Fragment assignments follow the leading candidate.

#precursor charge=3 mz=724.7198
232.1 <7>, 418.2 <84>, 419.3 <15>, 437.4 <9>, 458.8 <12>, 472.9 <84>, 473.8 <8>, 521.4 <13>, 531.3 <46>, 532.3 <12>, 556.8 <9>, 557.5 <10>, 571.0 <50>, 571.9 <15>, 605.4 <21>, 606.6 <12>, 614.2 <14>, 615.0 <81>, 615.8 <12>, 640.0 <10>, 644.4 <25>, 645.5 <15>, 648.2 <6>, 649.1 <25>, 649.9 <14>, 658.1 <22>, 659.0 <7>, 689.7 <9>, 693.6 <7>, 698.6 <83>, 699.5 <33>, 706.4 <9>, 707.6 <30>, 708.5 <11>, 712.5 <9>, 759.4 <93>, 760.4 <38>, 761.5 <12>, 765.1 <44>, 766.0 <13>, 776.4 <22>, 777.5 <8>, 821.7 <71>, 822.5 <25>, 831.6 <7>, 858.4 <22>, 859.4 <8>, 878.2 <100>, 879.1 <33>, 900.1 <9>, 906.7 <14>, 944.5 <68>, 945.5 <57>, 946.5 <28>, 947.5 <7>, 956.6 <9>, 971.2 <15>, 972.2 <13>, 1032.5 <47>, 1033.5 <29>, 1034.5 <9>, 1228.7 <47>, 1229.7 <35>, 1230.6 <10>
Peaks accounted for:
232.1 y2
418.2 y4
531.3 y5
644.4 y6
759.4 y7
858.4 y8
945.5 y9
1032.5 y10
1228.7 y12
615.0 y12++
831.6 y16++
900.1 y17++
956.6 y18++
776.4 b6
437.4 b7++
944.5 b8
472.9 b8++
521.4 b9++
571.0 b10++
658.1 b12++
707.6 b13++
765.1 b14++
821.7 b15++
878.2 b16++
906.7 b17++
971.2 b18++
557.5 y11-H2O++
698.6 b13-H2O++ or y14++
419.3 y4 13C
532.3 y5 13C
760.4 y7 13C
777.5 b6 13C
859.4 y8 13C
946.5 y9 13C
1033.5 y10 13C
1229.7 y12 13C
Top candidate: LFIHHQPAPVSSVDLLGEGR [99%]
PTMs: none
Elemental formula: C98H154N28O28
Error: -5.1 ppm
Matched intensity: 78%
Bonds covered: 16 of 19
Order taken from the database: L1-F2, H5-Q6, G19-R20

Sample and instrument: Digestion of the proteins employed trypsin. Instrument = LTQ Orbitrap Velos. Fragment tolerance: 0.5 m/z.